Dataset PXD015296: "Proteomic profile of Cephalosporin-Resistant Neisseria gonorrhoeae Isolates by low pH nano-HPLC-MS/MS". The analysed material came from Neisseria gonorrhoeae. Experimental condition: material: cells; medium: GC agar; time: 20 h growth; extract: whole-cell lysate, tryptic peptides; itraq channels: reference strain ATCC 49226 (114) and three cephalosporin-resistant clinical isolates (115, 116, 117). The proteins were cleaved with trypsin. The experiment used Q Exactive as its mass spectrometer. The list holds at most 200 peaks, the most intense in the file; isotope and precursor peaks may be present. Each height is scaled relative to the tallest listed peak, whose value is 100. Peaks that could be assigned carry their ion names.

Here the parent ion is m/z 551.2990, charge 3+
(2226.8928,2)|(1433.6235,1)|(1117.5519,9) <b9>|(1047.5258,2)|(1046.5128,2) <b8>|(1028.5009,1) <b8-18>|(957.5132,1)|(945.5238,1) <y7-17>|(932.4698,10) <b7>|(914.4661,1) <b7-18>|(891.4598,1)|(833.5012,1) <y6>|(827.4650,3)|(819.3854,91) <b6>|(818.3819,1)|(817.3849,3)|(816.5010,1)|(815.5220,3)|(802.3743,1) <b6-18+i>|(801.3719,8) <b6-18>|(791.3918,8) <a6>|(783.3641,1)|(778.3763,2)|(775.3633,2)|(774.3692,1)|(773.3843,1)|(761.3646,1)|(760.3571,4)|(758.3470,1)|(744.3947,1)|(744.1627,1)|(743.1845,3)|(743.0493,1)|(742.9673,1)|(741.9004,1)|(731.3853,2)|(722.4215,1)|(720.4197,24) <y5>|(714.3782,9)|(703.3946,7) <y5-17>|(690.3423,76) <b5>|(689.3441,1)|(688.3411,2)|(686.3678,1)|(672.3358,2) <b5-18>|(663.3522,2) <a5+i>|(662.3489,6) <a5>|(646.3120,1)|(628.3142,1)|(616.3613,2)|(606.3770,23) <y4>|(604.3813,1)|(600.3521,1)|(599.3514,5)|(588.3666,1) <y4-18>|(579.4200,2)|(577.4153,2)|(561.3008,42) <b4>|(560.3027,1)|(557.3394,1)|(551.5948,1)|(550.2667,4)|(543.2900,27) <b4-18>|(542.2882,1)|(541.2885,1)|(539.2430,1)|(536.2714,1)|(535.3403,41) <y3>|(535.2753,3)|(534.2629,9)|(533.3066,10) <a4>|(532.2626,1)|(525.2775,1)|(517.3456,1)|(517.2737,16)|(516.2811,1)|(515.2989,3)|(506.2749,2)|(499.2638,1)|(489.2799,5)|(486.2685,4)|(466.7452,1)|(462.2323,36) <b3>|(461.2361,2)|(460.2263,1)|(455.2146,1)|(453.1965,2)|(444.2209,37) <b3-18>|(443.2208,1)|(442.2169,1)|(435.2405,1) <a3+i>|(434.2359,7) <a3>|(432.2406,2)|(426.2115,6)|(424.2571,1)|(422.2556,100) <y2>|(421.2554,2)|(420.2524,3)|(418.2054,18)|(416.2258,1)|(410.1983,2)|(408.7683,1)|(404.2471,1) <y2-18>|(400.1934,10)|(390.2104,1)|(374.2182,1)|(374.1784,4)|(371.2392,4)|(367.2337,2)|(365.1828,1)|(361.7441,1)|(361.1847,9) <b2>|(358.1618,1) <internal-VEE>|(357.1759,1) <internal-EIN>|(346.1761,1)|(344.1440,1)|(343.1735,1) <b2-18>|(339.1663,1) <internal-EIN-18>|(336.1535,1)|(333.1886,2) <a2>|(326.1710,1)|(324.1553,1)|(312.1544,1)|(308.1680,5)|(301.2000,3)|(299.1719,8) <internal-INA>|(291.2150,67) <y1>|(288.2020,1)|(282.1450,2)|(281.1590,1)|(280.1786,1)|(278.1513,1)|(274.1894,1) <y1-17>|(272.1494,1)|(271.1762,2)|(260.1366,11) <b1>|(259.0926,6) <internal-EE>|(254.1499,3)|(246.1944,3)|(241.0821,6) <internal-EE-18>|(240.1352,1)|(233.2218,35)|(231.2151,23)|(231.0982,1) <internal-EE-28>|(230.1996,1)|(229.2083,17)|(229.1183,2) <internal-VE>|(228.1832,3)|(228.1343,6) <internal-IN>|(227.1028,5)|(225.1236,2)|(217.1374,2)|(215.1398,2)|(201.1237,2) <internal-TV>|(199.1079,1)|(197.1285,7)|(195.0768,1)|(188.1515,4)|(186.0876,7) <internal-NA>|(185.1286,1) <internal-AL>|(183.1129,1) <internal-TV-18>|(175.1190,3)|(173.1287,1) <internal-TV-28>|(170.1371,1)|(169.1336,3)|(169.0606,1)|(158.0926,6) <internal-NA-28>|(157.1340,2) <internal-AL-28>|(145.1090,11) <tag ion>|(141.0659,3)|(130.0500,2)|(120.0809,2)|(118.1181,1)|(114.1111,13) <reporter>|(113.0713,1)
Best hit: [+144.1021]-DTTVEEINALMK[+144.1021], confident, 99%
Elemental formula: C65[13C]6H122N16[15N]2O24S
Calculated monoisotopic mass: 1650.8742 Da
Precursor neutral mass: 1650.875 Da
Order not fixed by the main ion series: none